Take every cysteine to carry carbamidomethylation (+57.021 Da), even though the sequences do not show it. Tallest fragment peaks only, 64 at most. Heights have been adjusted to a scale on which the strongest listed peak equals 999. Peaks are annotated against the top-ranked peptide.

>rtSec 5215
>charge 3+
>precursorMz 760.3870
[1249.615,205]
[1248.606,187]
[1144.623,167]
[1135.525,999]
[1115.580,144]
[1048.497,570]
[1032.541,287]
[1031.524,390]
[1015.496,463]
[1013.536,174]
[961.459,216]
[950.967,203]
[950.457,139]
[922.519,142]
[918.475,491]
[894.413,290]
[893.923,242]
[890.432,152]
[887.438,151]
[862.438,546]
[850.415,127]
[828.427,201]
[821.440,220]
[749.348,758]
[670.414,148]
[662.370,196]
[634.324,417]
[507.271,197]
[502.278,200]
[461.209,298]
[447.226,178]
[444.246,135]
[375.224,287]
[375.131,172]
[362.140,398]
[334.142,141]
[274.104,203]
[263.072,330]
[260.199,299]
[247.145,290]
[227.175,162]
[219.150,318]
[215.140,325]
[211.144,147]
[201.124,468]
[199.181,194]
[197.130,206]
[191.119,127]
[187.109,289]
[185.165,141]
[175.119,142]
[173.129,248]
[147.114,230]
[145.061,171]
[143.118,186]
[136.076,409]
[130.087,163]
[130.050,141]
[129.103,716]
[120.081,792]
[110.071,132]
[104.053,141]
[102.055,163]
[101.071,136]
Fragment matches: 102.06 -> imm. E | 104.05 -> imm. M | 129.10 -> y1-H2O | 130.09 -> y1-NH3 | 145.06 -> int. SG | 147.11 -> y1 | 173.13 -> int. LS-CO | 197.13 -> int. TL-H2O | 199.18 -> int. LL-CO | 201.12 -> int. LS | 215.14 -> int. TL | 227.18 -> int. LL | 260.20 -> y2 | 263.07 -> b2 | 274.10 -> int. SGE | 334.14 -> a3 | 362.14 -> b3 | 375.13 -> int. DCV | 375.22 -> y3 | 461.21 -> b4 | 507.27 -> b9-H2O^2 | 634.32 -> y5 | 749.35 -> y6 | 862.44 -> y7 | 918.48 -> b8 | 1013.54 -> b9-H2O | 1031.52 -> b9 | 1048.50 -> y9 | 1135.53 -> y10 | 1144.62 -> b10 | 1248.61 -> y11 | 1249.62 -> y11 13C
Leading candidate: M[Oxidation]DVVKVETLLSGEIDCVDLK
Confidence in the match: secure
Next best: none found
Mods: oxidation on M1
Elemental formula: C97H167N23O35S2
Bond coverage: 13 of 19
Species: Marchantia polymorpha
Precursor neutral mass: 2278.139 Da

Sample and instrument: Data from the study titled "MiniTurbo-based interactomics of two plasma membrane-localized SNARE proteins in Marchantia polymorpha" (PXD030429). The sample originates from Marchantia polymorpha. Protease for the digest: trypsin. The spectra come from Q Exactive, and fragmentation was by HCD.